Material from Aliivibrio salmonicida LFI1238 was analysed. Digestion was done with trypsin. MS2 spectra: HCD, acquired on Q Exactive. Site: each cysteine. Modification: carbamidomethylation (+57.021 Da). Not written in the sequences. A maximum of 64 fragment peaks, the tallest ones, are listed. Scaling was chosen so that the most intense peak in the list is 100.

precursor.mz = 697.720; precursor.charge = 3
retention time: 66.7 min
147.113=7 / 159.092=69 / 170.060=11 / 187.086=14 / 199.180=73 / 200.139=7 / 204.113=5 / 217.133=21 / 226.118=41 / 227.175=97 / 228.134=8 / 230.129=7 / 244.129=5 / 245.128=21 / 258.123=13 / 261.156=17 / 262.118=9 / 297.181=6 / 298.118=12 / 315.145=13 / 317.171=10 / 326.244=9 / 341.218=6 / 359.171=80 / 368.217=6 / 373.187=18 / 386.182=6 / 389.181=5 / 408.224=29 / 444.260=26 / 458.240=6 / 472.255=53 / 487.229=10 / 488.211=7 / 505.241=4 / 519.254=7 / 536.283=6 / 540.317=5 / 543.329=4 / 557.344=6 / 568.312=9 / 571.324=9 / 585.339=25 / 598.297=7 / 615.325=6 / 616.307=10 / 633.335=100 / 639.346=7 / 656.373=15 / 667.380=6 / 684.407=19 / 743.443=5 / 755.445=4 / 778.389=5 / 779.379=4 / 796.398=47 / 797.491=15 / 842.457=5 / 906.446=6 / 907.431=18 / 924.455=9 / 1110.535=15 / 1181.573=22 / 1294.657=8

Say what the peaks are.
mz,ion
147.11,y_1
159.09,imm. W
199.18,a_2
200.14,int(NI-CO)
217.13,int(PF-CO)
226.12,int(PQ)
227.18,b_2
228.13,int(NI)
230.13,int(AW-CO)
244.13,y_2-NH3
245.13,int(PF)
258.12,int(AW)
261.16,y_2
262.12,int(FN)
315.15,int(WQ)
317.17,y_5^2
326.24,b_3
341.22,int(NII)
359.17,int(PFN)
373.19,int(PQF)
386.18,int(AWQ)
389.18,int(QYP)
408.22,y_3
458.24,int(VPFN)
472.26,int(PFNI)
487.23,int(PQFN)
519.25,y_4-NH3
536.28,y_4
585.34,int(PFNII)
616.31,y_5-NH3
633.34,y_5
656.37,int(PFNIIA)
667.38,b_6-NH3
684.41,b_6
779.38,y_6-NH3
796.40,y_6
797.49,b_7
907.43,y_7-NH3
924.46,y_7
1110.54,y_8
1181.57,y_9
1294.66,y_10

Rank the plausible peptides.
ILVPFNIIAWQYPQFNK
Estimated confidence: confident, 99%

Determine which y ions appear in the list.
y1, y2, y3, y4, y5, y6, y7, y8, y9 and y10.

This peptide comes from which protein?
Membrane protein (VSAL_II0322, B6EQU8), residues 174 to 190.

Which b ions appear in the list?
b2, b3, b6 and b7.